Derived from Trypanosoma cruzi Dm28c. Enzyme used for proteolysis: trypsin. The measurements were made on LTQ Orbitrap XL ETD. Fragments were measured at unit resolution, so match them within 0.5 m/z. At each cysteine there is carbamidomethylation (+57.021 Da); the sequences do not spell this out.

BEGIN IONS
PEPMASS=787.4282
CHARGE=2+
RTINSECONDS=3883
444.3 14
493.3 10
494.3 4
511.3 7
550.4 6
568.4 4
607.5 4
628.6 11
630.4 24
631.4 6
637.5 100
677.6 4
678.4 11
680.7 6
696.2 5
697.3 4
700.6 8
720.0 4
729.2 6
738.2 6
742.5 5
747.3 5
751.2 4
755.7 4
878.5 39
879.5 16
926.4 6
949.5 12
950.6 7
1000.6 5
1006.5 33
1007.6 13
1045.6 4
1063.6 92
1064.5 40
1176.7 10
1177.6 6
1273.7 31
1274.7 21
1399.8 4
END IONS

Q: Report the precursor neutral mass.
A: The calculation (m/z − 1.00728) × 2 returns 1572.842 Da.

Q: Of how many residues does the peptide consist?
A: Residue count: 16.

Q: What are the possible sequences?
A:
1. VGGSPIGGATFWGLVR 0.99

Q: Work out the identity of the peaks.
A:
| m/z | ion |
|---|---|
| 637.5 | y12++ |
| 1063.6 | y10 |
| 1064.5 | y10 iso1 |
| 878.5 | y7 |
| 1006.5 | y9 |
| 1273.7 | y12 |
| 630.4 | y5 |
| 1274.7 | y12 iso1 |
| 879.5 | y7 iso1 |
| 444.3 | y4 |
| 1007.6 | y9 iso1 |
| 949.5 | y8 |
| 628.6 | y12-H2O++ |
| 678.4 | b9-H2O |
| 493.3 | b6-H2O |
| 1176.7 | y11 |
| 700.6 | y14-H2O++ |
| 511.3 | b6 |
| 950.6 | y8 iso1 |
| 631.4 | y5 iso1 |
| 1177.6 | y11 iso1 |
| 550.4 | b7-H2O |
| 926.4 | b11-H2O |
| 607.5 | b8-H2O |
| 1045.6 | y10-H2O |
| 568.4 | b7 |